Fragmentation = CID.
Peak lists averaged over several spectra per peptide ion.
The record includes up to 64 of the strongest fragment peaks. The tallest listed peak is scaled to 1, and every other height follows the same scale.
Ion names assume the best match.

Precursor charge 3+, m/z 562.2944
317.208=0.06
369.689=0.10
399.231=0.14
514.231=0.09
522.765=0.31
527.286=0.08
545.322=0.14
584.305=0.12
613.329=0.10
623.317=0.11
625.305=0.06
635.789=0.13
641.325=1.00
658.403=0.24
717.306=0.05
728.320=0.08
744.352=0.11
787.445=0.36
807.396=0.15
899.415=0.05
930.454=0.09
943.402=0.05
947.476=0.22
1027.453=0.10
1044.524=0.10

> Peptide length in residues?
Residues: 15.

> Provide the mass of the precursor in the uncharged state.
Applying (m/z − 1.00728) × 3 yields 1683.861 Da.

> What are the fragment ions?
{"y3 +LGK": 317.208, "y5 +EV": 545.322, "y6 +L": 658.403, "y7 +E": 787.445, "y8 +C[Carbamidomethyl]": 947.476, "y9 +P": 1044.524, "y9(2+)": 522.765, "b3 +RLE": 399.231, "b4 +Q": 527.286, "b5 +G": 584.305, "b6 +G": 641.325, "b7(2+) +P": 369.689, "b9 +C[Carbamidomethyl]E": 1027.453, "b9(2+)": 514.231, "y8-NH3": 930.454, "b6-H2O": 623.317, "a6": 613.329, "PC[Carbamidomethyl]ELEV internal": 728.320}

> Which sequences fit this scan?
RLEQGGPC[Carbamidomethyl]ELEVLGK
Conf.: 99%
Other contenders: n/a

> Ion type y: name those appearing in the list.
y3, y5, y6, y7, y8 and y9.

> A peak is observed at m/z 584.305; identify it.
Ion: b5. m/z: 584.305. Corresponds to the first 5 residues (RLEQG), charge 1+.

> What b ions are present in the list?
b3, b4, b5, b6, b7 and b9.